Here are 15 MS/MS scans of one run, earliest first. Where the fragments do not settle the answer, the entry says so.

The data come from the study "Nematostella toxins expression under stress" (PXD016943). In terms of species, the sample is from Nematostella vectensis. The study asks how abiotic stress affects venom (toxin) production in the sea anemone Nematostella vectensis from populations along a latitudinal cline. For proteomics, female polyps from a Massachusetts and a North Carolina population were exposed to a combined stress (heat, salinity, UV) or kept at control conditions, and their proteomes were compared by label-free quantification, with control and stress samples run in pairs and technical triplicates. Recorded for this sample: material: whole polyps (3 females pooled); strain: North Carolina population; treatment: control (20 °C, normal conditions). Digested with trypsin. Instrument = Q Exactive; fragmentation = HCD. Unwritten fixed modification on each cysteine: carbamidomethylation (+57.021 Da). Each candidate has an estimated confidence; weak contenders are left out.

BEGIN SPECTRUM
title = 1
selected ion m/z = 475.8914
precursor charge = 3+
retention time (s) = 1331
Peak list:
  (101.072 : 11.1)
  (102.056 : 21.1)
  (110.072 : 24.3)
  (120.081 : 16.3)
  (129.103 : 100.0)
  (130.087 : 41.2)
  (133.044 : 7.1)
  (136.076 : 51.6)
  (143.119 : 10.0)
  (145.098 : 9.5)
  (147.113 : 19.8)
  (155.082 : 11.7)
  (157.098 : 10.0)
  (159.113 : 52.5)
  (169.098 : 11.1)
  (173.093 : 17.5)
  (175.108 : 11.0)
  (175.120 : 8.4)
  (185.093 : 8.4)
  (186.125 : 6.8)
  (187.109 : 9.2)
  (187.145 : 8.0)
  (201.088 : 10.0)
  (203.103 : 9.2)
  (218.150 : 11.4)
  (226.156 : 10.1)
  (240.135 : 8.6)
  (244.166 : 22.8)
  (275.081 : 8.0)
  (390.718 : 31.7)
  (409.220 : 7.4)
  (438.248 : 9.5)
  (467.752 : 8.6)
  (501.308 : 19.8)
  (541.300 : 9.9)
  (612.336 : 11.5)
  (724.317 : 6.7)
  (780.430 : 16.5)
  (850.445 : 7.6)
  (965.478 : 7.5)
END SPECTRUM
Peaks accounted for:
* 147.113 = y1 +K
* 244.166 = y2 +P
* 438.248 = y4 +GH
* 850.445 = y10
* 965.478 = y11 +D
* 187.109 = b2 +SV
* 129.103 = y1-18
* 130.087 = y1-17
* 226.156 = y2-18
* 169.098 = b2-18
* 159.113 = a2
* 110.072 = imm(H)
* 133.044 = imm(C(cam))
ID: SVNCDGGGGALGHPK (0.90)
PTMs: only the fixed ones
Neutral mass: 1424.652 Da
Order taken from the database: S1-V2, N3-C4, G6-L11, G12-H13

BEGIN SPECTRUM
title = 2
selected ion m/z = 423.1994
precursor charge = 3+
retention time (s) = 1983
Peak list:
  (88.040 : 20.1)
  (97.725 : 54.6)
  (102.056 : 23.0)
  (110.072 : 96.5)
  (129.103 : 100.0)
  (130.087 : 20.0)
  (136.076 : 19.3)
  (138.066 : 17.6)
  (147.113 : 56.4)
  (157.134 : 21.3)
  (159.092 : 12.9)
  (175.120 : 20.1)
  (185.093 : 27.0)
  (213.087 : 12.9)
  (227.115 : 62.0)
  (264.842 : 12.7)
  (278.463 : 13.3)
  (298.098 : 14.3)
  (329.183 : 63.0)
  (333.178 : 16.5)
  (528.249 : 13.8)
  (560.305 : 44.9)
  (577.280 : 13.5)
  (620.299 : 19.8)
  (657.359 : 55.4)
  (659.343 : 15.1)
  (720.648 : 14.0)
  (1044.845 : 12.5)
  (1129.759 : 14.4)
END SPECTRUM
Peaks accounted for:
* 147.113 = y1 +K
* 333.178 = y3 +GE
* 560.305 = y6 +GGL
* 657.359 = y7 +P
* 329.183 = y7(2+)
* 528.249 = y10(2+) +TCH
* 213.087 = b2 +DP
* 129.103 = y1-18
* 130.087 = y1-17
* 88.040 = a1
* 185.093 = a2
* 298.098 = internal CH
* 102.056 = imm(E)
* 110.072 = imm(H)
ID: DPTCHPGGLGEK (0.90)
PTMs: only the fixed ones
Neutral mass: 1266.576 Da
Order taken from the database: D1-P2, T3-H5, G7-L9, G10-E11

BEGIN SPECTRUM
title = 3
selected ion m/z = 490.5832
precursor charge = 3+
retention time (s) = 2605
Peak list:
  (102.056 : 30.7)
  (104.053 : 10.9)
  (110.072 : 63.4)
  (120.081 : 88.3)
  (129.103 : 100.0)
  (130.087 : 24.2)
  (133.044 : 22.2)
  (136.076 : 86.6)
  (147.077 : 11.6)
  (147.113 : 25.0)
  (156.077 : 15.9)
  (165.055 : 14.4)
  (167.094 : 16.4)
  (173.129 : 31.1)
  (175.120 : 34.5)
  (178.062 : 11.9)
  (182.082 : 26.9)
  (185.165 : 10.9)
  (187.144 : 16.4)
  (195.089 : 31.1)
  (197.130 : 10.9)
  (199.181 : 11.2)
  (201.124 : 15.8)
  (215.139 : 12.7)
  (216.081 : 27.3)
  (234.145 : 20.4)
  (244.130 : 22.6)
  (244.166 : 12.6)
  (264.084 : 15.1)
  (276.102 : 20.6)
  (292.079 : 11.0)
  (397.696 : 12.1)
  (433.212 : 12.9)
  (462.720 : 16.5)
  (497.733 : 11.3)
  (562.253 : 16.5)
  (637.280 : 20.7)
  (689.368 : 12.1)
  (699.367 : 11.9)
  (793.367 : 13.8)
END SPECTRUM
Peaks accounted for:
* 147.113 = y1 +K
* 234.145 = y2 +S
* 397.696 = b6(2+)
* 433.212 = b7(2+) +A
* 497.733 = b8(2+) +E
* 562.253 = b9(2+) +E
* 129.103 = y1-18
* 130.087 = y1-17
* 102.056 = imm(E)
* 110.072 = imm(H)
ID: HRLEEEAEELSK (0.99)
PTMs: none
Neutral mass: 1468.728 Da
Order taken from the database: H1-E6

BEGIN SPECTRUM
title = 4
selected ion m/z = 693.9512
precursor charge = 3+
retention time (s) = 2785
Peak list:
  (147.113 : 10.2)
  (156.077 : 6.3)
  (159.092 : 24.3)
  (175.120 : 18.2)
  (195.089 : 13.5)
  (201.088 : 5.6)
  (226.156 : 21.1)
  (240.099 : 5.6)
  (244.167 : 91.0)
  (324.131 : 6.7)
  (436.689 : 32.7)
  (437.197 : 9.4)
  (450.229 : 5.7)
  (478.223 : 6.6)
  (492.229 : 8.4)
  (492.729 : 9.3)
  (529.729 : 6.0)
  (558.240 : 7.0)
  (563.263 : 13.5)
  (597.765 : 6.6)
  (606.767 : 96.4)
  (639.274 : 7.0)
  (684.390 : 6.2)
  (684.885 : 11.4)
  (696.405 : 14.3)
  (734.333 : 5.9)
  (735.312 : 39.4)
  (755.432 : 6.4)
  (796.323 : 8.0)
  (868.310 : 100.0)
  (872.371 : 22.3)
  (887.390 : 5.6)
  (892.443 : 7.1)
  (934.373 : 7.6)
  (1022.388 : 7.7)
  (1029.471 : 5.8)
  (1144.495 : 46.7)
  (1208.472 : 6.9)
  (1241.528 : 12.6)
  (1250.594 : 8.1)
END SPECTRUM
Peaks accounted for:
* 175.120 = y1 +R
* 563.263 = y4 +LCD
* 735.312 = y6 +GD
* 872.371 = y7 +H
* 436.689 = y7(2+)
* 529.729 = y8(2+) +W
* 558.240 = y9(2+) +G
* 606.767 = y10(2+) +P
* 868.310 = b6
* 1022.388 = b8 +PG
* 1208.472 = b9 +W
* 597.765 = y10-18(2+)
* 195.089 = internal HG
* 478.223 = internal PGWH
* 159.092 = imm(W)
ID: FRCECDPGWHGDLCDR (0.90)
PTMs: only the fixed ones
Neutral mass: 2078.832 Da
Order taken from the database: F1-D6, G11-D12, L13-D15

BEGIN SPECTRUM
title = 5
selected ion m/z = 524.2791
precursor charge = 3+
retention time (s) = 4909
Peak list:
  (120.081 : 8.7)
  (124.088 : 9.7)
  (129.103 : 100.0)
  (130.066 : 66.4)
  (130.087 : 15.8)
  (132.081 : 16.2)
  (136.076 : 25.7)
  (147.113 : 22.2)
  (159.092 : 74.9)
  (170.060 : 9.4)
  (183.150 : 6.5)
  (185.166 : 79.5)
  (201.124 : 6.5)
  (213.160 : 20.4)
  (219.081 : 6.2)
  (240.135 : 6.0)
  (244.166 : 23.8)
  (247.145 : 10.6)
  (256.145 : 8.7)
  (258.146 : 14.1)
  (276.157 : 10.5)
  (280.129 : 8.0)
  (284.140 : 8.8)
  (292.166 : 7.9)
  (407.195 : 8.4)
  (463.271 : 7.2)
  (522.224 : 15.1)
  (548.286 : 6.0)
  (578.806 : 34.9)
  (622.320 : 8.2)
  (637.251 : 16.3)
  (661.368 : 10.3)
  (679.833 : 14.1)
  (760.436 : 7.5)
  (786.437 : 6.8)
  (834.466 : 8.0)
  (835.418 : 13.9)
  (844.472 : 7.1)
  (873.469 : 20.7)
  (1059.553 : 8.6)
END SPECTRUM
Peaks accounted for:
* 147.113 = y1 +K
* 244.166 = y2 +P
* 786.437 = y7
* 873.469 = y8 +S
* 1059.553 = y9 +W
* 578.806 = y10(2+) +P
* 622.320 = y11(2+) +S
* 679.833 = y12(2+) +D
* 213.160 = b2 +LV
* 129.103 = y1-18
* 130.087 = y1-17
* 185.166 = a2
* 240.135 = internal KE-18
* 256.145 = internal PW-28
* 258.146 = internal KE
* 284.140 = internal PW
* 159.092 = imm(W)
ID: LVDSPWSDLGKEPK (0.99)
PTMs: none
Neutral mass: 1569.815 Da
Order taken from the database: L1-V2, D8-E12

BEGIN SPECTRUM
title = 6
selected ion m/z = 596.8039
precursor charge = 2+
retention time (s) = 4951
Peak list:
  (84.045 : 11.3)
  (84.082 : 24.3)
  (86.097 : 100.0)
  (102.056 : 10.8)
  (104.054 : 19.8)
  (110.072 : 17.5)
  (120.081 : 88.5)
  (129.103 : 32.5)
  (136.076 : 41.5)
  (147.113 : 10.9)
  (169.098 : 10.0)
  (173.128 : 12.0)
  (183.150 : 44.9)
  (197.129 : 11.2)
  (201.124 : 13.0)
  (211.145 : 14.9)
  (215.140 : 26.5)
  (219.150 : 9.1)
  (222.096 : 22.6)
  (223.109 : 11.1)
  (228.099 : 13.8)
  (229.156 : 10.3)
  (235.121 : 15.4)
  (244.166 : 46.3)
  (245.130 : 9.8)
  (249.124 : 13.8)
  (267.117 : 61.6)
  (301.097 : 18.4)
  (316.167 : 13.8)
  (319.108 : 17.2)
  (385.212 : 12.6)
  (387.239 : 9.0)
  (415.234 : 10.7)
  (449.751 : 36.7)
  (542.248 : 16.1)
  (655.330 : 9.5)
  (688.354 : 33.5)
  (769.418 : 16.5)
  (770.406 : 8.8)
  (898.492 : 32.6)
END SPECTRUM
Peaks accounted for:
* 147.113 = y1 +K
* 244.166 = y2 +P
* 688.354 = y6
* 898.492 = y8 +PI
* 449.751 = y8(2+)
* 129.103 = y1-18
* 267.117 = a2
* 173.128 = internal IS-28
* 183.150 = internal PI-28
* 201.124 = internal IS
* 211.145 = internal PI
* 542.248 = internal PISED
* 655.330 = internal PISEDI
* 84.045 = imm(E-18)
* 84.082 = imm(K-17)
* 86.097 = imm(L/I)
* 102.056 = imm(E)
* 104.054 = imm(M)
* 136.076 = imm(Y)
ID: MYPISEDIPK (0.90)
PTMs: none
Neutral mass: 1191.593 Da
Order taken from the database: M1-Y2, P3-I4, S5-I8

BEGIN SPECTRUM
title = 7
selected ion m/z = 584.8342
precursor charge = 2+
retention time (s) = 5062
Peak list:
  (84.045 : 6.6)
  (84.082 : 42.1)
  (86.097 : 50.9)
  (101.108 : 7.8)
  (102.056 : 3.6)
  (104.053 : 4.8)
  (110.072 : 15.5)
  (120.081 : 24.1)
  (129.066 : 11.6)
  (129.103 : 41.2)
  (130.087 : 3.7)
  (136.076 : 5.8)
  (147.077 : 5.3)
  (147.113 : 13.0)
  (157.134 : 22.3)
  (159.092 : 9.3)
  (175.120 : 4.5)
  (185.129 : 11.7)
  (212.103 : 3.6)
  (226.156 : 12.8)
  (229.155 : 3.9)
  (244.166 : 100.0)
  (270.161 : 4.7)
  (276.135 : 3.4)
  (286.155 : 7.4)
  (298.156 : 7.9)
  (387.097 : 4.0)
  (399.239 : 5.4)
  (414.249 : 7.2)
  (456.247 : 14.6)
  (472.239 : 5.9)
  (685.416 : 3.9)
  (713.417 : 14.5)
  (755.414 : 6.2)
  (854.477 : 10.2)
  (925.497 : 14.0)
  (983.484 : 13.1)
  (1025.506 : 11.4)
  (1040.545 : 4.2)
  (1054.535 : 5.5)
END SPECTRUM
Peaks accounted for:
* 147.113 = y1 +K
* 244.166 = y2 +P
* 456.247 = y4 +PD
* 755.414 = y6 +WI
* 854.477 = y7 +V
* 1040.545 = y8 +W
* 414.249 = b3 +KWV
* 713.417 = b5 +WI
* 925.497 = b7 +PD
* 129.103 = y1-18
* 130.087 = y1-17
* 226.156 = y2-18
* 298.156 = b2-17
* 101.108 = a1
* 286.155 = internal WV
* 399.239 = internal VWI
* 472.239 = internal WVW
* 84.082 = imm(K-17)
* 86.097 = imm(L/I)
* 159.092 = imm(W)
ID: KWVWIPDPK (0.99)
PTMs: none
Neutral mass: 1167.654 Da
Order taken from the database: W4-I5, P6-D7

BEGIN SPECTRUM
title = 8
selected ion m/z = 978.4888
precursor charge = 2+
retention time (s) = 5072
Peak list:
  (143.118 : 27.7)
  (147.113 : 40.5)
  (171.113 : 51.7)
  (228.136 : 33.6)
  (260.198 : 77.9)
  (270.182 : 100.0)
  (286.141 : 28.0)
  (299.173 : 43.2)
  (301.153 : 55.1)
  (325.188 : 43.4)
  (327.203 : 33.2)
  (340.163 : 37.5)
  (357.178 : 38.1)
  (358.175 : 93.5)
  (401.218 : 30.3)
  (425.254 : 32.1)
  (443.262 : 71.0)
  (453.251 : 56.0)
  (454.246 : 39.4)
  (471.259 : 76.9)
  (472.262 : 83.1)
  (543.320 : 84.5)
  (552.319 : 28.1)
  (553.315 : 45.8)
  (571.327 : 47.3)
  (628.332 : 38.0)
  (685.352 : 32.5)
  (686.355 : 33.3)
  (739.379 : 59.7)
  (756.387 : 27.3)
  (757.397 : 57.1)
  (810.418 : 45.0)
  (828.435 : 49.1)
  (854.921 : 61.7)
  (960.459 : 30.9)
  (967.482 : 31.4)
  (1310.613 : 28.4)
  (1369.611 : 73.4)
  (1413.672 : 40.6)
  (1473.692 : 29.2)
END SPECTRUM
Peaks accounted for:
* 147.113 = y1 +K
* 260.198 = y2 +I
* 543.320 = y5 +PAD
* 967.482 = y9
* 1473.692 = y13
* 171.113 = b2 +GL
* 270.182 = b3 +V
* 1413.672 = b13
* 143.118 = a2
ID: GLVVNYDEVSHAEPADIK (0.90)
PTMs: none
Neutral mass: 1954.963 Da
Order taken from the database: G1-L2, V4-N5, Y6-V9, S10-E13, P14-D16

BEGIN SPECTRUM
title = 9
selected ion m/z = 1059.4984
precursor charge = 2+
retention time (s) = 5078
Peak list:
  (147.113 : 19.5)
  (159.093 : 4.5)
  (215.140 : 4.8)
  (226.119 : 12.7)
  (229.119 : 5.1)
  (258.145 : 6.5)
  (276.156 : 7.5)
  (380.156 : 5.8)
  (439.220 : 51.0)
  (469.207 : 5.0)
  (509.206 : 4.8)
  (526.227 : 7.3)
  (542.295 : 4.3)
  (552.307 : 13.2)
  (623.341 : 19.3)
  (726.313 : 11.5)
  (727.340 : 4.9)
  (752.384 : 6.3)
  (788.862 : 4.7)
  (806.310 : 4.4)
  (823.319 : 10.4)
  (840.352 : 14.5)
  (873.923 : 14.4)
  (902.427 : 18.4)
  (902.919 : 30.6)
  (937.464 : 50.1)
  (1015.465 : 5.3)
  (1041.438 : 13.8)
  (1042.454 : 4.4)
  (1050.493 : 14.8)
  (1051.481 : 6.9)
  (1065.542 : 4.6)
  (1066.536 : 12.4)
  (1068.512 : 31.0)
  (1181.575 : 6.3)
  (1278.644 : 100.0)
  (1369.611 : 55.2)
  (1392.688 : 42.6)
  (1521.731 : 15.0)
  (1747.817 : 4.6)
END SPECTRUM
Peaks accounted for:
* 147.113 = y1 +K
* 276.156 = y2 +E
* 439.220 = y3 +Y
* 552.307 = y4 +I
* 623.341 = y5 +A
* 752.384 = y6 +E
* 937.464 = y8 +GQ
* 1068.512 = y9 +M
* 1278.644 = y11 +PI
* 1392.688 = y12 +N
* 1521.731 = y13 +E
* 873.923 = y15(2+) +PQ
* 902.427 = y16(2+) +G
* 469.207 = b5
* 726.313 = b7 +QE
* 840.352 = b8 +N
* 1050.493 = b10 +PI
* 258.145 = y2-18
* 1051.481 = y9-17
* 1015.465 = y18-17(2+)
* 823.319 = b8-17
* 226.119 = internal PQ
ID: AENGPQENPIMGQEAIYEK (0.99)
PTMs: none
Neutral mass: 2116.982 Da
Order taken from the database: A1-N3, P9-I10, G12-Q13

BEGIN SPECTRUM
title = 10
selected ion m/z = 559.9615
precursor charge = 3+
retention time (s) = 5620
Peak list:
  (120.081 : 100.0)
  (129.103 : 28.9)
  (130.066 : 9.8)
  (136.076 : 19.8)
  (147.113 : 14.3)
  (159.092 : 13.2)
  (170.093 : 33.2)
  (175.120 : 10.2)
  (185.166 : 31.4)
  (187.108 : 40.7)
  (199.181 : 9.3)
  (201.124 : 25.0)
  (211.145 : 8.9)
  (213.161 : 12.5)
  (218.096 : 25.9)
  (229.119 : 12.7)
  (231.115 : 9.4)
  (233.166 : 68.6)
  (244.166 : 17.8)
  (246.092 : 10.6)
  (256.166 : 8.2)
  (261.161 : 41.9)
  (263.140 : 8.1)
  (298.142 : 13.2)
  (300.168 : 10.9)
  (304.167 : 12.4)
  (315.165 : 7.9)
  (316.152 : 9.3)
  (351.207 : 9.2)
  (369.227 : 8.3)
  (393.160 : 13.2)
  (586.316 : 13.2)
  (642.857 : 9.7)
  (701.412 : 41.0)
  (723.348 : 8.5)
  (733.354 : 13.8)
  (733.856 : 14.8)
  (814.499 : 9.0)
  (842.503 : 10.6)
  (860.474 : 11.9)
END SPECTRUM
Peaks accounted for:
* 147.113 = y1 +K
* 351.207 = y3 +GF
* 723.348 = y6 +GEW
* 733.354 = y12(2+)
* 213.161 = b2 +VL
* 129.103 = y1-18
* 185.166 = a2
* 315.165 = internal EKG
* 120.081 = imm(F)
* 159.092 = imm(W)
* 733.856 = y12(2+) isotope
ID: VLDLEQEKGEWGFK (0.90)
PTMs: none
Neutral mass: 1676.863 Da
Order taken from the database: V1-L2, D3-K8, G9-W11, G12-F13

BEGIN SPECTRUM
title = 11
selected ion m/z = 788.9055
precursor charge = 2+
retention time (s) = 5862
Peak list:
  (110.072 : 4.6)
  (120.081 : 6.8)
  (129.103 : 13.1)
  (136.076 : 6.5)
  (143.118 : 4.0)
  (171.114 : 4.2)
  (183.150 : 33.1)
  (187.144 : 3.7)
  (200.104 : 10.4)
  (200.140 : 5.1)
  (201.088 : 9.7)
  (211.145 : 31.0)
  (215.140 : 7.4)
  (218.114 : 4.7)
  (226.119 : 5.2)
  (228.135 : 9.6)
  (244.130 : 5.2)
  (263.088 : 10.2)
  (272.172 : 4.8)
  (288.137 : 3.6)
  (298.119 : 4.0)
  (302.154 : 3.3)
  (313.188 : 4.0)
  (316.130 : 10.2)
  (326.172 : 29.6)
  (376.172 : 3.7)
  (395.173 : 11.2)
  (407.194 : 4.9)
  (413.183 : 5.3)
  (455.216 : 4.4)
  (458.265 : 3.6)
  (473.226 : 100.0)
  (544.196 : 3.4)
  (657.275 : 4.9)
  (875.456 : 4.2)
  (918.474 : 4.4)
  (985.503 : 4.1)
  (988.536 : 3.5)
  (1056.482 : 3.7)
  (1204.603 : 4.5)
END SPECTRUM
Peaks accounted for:
* 875.456 = y8
* 988.536 = y9 +L
* 1204.603 = y11 +SE
* 171.114 = b2 +AV
* 302.154 = b3 +M
* 129.103 = y1-18
* 244.130 = y2-18
* 143.118 = a2
ID: AVMASELDTIVQGDK (0.90)
PTMs: none
Neutral mass: 1575.796 Da
Order taken from the database: A1-V2, S5-E6, D8-K15

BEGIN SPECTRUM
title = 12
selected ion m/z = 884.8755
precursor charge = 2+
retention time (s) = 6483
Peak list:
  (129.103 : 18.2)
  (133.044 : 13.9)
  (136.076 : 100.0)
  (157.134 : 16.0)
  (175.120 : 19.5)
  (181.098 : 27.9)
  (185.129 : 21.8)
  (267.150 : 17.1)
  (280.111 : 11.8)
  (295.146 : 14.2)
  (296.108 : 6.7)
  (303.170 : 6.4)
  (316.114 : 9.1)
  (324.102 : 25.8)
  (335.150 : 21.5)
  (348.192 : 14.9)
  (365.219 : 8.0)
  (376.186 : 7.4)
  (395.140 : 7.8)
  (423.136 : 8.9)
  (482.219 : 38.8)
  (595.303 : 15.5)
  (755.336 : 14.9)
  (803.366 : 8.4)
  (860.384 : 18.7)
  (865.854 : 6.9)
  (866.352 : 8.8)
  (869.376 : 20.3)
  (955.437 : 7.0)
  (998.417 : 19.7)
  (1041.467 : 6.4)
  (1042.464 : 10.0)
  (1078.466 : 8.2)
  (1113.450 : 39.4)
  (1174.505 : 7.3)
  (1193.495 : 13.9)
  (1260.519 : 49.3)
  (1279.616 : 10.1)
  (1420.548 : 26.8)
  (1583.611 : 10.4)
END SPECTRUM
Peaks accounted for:
* 175.120 = y1 +R
* 803.366 = y6
* 860.384 = y7 +G
* 1078.466 = y9 +SM
* 1193.495 = y10 +D
* 316.114 = b3 +EDA
* 133.044 = imm(C(cam))
ID: EDAFLDSMGPCQGWR (0.90)
PTMs: only the fixed ones
Neutral mass: 1767.736 Da
Order taken from the database: E1-A3, F4-L5, S7-M8, P10-W14

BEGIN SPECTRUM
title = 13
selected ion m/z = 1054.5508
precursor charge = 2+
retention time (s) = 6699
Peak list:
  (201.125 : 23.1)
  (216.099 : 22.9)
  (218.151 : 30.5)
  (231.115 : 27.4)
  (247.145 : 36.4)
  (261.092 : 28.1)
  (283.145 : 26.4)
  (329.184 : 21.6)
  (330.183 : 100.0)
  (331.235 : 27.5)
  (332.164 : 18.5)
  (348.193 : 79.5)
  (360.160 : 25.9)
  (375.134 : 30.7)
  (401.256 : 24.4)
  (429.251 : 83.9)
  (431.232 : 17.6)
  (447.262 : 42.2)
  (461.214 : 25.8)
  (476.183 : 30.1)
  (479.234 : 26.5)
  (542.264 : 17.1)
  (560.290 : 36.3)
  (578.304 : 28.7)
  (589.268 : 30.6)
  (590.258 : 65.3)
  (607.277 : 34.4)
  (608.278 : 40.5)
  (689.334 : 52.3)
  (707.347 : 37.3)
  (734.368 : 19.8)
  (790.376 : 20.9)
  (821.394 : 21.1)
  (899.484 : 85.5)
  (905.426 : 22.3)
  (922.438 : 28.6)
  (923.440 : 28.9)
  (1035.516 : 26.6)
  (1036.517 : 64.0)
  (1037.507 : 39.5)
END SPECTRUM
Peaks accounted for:
* 218.151 = y2 +AK
* 331.235 = y3 +L
* 899.484 = y16(2+)
* 578.304 = b5
* 201.125 = y2-17
* 560.290 = b5-18
* 283.145 = a2
ID: FYPLGLCDAIRNEEVLAK (0.60)
Neutral mass: 2107.087 Da

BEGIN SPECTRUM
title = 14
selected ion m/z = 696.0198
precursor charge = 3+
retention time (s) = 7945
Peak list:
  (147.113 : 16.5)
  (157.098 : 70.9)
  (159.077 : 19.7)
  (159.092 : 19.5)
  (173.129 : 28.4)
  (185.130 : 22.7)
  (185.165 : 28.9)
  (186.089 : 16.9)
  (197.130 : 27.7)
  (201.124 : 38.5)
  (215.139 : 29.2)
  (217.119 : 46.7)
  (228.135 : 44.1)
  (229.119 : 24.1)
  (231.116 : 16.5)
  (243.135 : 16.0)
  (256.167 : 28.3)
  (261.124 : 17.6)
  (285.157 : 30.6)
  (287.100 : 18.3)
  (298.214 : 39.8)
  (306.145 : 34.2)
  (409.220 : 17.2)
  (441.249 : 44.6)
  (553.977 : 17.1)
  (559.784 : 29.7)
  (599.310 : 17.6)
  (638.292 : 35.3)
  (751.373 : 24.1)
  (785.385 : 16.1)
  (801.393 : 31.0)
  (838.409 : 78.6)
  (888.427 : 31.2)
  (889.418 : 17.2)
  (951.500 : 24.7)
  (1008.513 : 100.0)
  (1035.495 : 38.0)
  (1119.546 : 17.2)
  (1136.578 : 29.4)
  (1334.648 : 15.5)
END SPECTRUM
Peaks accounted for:
* 147.113 = y1 +K
* 801.393 = y7
* 888.427 = y8 +S
* 1035.495 = y9 +F
* 1334.648 = y12 +EGI
* 159.077 = b2 +TG
* 306.145 = b3 +F
ID: TGFFTVVEGIFSPAHDAYK (0.90)
PTMs: none
Neutral mass: 2085.038 Da
Order taken from the database: T1-G2, F4-V7, E8-I10, P13-Y18

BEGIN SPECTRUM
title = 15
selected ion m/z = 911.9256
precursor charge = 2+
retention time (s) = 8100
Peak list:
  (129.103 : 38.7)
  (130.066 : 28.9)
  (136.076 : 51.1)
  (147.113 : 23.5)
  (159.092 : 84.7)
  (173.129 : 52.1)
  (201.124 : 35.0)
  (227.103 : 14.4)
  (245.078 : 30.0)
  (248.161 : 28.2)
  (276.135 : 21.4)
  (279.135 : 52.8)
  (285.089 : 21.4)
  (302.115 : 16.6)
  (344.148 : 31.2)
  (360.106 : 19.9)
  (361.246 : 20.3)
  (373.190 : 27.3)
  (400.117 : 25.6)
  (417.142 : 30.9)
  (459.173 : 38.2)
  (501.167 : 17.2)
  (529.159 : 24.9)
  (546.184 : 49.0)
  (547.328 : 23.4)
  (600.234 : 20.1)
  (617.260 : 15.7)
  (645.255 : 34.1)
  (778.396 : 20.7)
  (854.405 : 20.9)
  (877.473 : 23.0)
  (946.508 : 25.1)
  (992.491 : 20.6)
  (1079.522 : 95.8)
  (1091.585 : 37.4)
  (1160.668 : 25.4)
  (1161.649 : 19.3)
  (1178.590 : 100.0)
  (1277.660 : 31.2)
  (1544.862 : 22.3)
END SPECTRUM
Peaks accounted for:
* 147.113 = y1 +K
* 248.161 = y2 +T
* 361.246 = y3 +I
* 547.328 = y4 +W
* 778.396 = y6 +CA
* 992.491 = y8 +DV
* 1079.522 = y9 +S
* 1178.590 = y10 +V
* 1277.660 = y11 +V
* 302.115 = b2 +WD
* 417.142 = b3 +D
* 546.184 = b4 +E
* 645.255 = b5 +V
* 129.103 = y1-18
* 617.260 = a5
* 245.078 = internal DE
* 344.148 = internal DEV
* 360.106 = internal DDE
* 459.173 = internal DDEV
* 159.092 = imm(W)
ID: WDDEVVSDVCAWITK (0.99)
PTMs: only the fixed ones
Neutral mass: 1821.837 Da
Order taken from the database: W1-D2, D8-V9, C10-A11